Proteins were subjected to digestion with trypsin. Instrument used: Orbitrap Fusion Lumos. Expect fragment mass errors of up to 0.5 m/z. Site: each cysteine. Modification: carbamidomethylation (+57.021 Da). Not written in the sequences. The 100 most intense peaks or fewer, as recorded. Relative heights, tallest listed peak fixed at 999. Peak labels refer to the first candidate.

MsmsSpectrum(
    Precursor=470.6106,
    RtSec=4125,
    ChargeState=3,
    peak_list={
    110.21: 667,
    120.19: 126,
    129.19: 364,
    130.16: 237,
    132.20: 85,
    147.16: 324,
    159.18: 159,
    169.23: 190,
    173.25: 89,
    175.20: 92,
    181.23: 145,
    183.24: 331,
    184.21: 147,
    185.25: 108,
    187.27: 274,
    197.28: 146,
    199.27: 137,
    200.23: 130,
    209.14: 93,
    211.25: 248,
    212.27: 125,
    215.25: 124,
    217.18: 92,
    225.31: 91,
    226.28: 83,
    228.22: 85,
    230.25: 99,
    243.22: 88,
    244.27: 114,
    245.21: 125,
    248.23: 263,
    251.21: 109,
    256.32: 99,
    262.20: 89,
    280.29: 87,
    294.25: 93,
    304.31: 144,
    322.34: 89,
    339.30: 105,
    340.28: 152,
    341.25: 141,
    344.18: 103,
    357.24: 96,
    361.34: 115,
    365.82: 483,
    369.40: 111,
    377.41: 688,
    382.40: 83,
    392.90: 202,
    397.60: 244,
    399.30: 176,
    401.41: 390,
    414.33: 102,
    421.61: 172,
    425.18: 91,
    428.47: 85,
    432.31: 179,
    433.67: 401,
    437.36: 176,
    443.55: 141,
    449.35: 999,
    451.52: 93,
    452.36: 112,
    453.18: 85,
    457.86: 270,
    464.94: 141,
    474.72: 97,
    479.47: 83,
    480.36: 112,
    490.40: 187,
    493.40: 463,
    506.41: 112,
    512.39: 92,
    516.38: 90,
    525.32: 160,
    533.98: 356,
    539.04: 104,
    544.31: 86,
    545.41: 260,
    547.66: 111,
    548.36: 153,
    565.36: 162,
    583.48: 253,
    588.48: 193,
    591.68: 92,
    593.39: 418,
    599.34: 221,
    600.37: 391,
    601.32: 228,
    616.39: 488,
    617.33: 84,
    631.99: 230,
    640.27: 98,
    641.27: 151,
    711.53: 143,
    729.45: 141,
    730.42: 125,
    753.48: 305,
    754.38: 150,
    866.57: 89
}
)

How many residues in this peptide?
Number of residues: 13.

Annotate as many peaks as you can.
ion	m/z
imm(H)	110.21
y1-H2O	129.19
y1	147.16
a2	217.18
b2	245.21
y2	248.23
b3	344.18
y3	361.34
y7^2	377.41
y4-H2O	414.33
y4	432.31
y8^2 or b8^2	433.67
y10^2	533.98
b5	544.31
y5	545.41
y11^2	583.48
y6	616.39
y6 iso1	617.33
y12^2	631.99
y7	753.48
y7 iso1	754.38
y8	866.57

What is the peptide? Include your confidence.
1. M(+15.99)PVSLIHALALTK - very high, 99%

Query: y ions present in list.
y1, y2, y3, y4, y5, y6, y7, y8, y10, y11 and y12.

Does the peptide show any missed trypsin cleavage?
Missed sites: 0.